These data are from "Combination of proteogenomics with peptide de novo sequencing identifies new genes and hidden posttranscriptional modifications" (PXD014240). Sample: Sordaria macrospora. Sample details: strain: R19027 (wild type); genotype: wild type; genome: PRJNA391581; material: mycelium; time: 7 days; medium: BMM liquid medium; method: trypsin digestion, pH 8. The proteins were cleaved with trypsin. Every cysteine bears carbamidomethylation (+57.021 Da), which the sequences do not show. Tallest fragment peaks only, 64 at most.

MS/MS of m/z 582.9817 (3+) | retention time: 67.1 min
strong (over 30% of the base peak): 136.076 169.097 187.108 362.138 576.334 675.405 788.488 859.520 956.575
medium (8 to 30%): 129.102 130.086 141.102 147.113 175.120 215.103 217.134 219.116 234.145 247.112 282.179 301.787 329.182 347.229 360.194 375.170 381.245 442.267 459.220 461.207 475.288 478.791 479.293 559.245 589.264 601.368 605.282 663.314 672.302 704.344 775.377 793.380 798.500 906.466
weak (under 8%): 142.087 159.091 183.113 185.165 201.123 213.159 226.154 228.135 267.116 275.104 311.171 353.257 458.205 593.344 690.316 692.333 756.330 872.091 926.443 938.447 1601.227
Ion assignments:
129.102,y1-H2O
130.086,y1-NH3
141.102,internal-PA-CO
147.113,y1
169.097,internal-PA
183.113,internal-VT-H2O
185.165,internal-LV-CO
187.108,a2
201.123,internal-VT
213.159,internal-LV
215.103,b2
219.116,internal-VM[Oxidation]-CO
228.135,internal-VQ
234.145,y2
247.112,internal-VM[Oxidation]
282.179,internal-PAL
311.171,internal-VQT-H2O
329.182,internal-VQT
347.229,y3
362.138,b3
375.170,internal-M[Oxidation]VQ
442.267,internal-LVTQ
461.207,b4
475.288,y4
478.791,y9++
576.334,y5
589.264,b5
672.302,b6-H2O
675.405,y6
690.316,b6
788.488,y7
859.520,y8
956.575,y9
Shortlist: {"DVM[Oxidation]VQTTPALVTQLSK": "near certain, 99%"}
Chemical formula: C75H131N19O26S
Calculated mass: 1745.9233 Da
Mass error: -0.0 ppm
Share of listed intensity explained: 72%
Organism: Sordaria macrospora
Precursor neutral mass: 1745.923 Da
Residues whose order the peaks leave open: D1-V2